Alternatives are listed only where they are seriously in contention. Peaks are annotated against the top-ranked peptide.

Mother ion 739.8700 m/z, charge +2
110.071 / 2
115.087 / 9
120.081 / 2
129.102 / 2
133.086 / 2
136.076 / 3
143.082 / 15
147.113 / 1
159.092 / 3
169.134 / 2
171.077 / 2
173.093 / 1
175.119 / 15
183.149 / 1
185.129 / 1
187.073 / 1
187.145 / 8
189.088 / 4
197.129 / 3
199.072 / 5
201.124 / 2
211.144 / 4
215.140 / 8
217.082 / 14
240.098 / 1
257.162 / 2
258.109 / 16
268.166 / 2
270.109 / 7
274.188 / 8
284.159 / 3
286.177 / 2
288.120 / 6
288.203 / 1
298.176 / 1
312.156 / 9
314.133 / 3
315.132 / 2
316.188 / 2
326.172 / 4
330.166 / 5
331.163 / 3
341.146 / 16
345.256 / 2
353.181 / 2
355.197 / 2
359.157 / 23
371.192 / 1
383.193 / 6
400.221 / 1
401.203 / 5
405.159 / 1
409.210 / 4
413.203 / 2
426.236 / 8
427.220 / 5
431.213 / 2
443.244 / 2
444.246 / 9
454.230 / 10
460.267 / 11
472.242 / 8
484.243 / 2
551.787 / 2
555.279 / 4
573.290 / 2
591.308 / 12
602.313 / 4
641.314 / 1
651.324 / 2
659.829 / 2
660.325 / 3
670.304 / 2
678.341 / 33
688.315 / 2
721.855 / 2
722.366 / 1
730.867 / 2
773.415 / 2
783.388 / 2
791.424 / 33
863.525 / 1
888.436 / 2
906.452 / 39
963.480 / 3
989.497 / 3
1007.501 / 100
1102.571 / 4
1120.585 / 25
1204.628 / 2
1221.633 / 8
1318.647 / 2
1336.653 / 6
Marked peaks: 175.119 is y1 | 274.188 is y2 | 460.267 is y3 | 591.308 is y4 | 678.341 is y5 | 791.424 is y6 | 906.452 is y7 | 1007.501 is y8 | 1120.585 is y9 | 1221.633 is y10 | 1336.653 is y11 | 143.082 is b2 | 258.109 is b3 | 359.157 is b4 | 472.242 is b5 | 573.290 is b6 | 688.315 is b7 | 888.436 is b9 | 257.162 is y2-17 | 443.244 is y3-17 | 660.325 is y5-18 | 773.415 is y6-18 | 989.497 is y8-18 | 1102.571 is y9-18 | 551.787 is y9-18(2+) | 602.313 is y10-18(2+) | 1318.647 is y11-18 | 659.829 is y11-18(2+) | 240.098 is b3-18 | 341.146 is b4-18 | 454.230 is b5-18 | 555.279 is b6-18 | 670.304 is b7-18 | 783.388 is b8-18 | 115.087 is a2 | 331.163 is a4 | 444.246 is a5 | 730.867 is precursor-18(2+) | 187.073 is AD internal | 187.145 is TL-28 internal | 189.088 is DT-28 internal | 197.129 is TL-18 internal | 199.072 is DT-18 internal | 201.124 is LS internal | 215.140 is TL internal | 217.082 is DT internal | 270.109 is ADT-18 internal | 288.120 is ADT internal | 298.176 is TLT-18 internal | 312.156 is DTL-18 internal | 316.188 is TLT internal | 330.166 is DTL internal | 401.203 is ADTL internal | 405.159 is SMW internal | 431.213 is DTLT internal | 159.092 is immonium W
Interpretation: AADTLTDLSMWVR
Est. probability: 99%
Also possible: nothing close
Modifications: none
Share of listed intensity explained: 86%
Source protein: Connector enhancer of kinase suppressor of ras 1 (CNKSR1, Q969H4)
Residues: 483-495
Organism: Homo sapiens
Measured neutral mass: 1477.725 Da
Stretches of unproven order: none

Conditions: This one is from Homo sapiens. Peptide fragmentation: HCD.